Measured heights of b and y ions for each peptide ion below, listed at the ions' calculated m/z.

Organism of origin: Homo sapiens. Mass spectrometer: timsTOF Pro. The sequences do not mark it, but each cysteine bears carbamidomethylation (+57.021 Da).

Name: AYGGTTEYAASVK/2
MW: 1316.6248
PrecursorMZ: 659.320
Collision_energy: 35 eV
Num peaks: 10
404.250 39 y4
475.287 42 y5
638.351 4 y6
680.289 38 b7
767.393 44 y7
868.441 43 y8
914.389 34 b9
969.489 36 y9
1026.510 51 y10
1083.532 100 y11

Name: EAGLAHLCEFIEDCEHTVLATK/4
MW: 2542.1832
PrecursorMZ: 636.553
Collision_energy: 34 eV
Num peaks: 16
248.160 72 y2
319.198 54 y3
385.232 98 y7++
432.282 72 y4
529.769 67 y9++
531.350 71 y5
632.398 71 y6
651.803 73 y11++
708.345 54 y12++
769.457 39 y7
898.499 61 y8
926.416 100 y15++
981.446 51 b9
1058.530 23 y9
1173.557 75 y10
1302.599 16 y11

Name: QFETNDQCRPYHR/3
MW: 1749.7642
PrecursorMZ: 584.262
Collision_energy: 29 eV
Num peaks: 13
276.134 73 b2
312.178 55 y2
444.716 63 y6++
475.241 55 y3
508.746 100 y7++
566.259 77 y8++
572.294 58 y4
623.281 61 y9++
673.805 86 y10++
720.304 45 b11++
738.326 66 y11++
788.833 69 b12++
811.860 77 y12++

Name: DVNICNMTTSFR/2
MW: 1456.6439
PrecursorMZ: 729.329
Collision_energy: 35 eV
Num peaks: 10
215.103 85 b2
329.146 34 b3
442.230 89 b4
602.260 59 b5
611.315 52 y5
716.303 50 b6
742.355 100 y6
856.398 31 y7
1016.429 42 y8
1129.513 74 y9

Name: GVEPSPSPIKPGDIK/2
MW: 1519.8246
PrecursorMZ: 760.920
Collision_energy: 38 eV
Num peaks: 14
260.197 45 y2
375.224 33 y3
383.193 35 b4
470.225 44 b5
529.298 100 y5
567.277 48 b6
657.393 45 y6
751.362 65 b8
864.446 12 b9
867.530 53 y8
1051.615 60 y10
1138.647 5 y11
1235.699 36 y12
1261.642 30 b13

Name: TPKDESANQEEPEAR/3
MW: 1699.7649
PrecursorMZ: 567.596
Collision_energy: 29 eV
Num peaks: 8
365.174 100 b7++
422.196 64 b8++
472.251 89 y4
486.225 86 b9++
601.294 95 y5
658.304 51 b6
729.341 36 b7
730.337 92 y6

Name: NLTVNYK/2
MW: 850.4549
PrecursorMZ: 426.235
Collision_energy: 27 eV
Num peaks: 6
228.134 59 b2
310.176 100 y2
424.219 42 y3
523.287 64 y4
624.335 51 y5
737.419 32 y6